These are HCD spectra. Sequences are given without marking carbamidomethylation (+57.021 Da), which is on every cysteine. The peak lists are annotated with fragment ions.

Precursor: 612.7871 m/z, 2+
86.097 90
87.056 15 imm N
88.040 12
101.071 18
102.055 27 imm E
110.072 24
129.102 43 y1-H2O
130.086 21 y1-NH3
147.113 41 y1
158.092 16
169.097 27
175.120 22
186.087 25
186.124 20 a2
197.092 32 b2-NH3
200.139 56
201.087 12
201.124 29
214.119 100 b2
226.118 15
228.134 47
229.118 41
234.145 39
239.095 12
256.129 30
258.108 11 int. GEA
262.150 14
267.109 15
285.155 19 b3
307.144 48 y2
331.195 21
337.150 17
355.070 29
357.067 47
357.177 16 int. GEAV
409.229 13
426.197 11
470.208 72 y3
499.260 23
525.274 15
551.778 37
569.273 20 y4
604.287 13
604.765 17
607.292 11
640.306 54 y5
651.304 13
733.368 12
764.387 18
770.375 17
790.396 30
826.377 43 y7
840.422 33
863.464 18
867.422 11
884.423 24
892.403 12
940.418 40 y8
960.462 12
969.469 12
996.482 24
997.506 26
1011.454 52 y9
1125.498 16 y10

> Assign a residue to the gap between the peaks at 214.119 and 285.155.
A difference of 71.036 is observed; it matches alanine (A), residue mass 71.037.

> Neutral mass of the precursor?
From (m/z − 1.00728) × 2 we get 1223.560 Da.

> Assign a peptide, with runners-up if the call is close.
VNANGEAVYCK, probability 0.99

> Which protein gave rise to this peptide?
Catalase (CAT, P04040), residues 223 to 233.

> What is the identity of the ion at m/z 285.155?
m/z 285.155 represents b3, namely the first 3 residues (VNA), charge 1+.

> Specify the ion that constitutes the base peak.
m/z 214.119 is due to b2, that is, the first 2 residues (VN), charge 1+.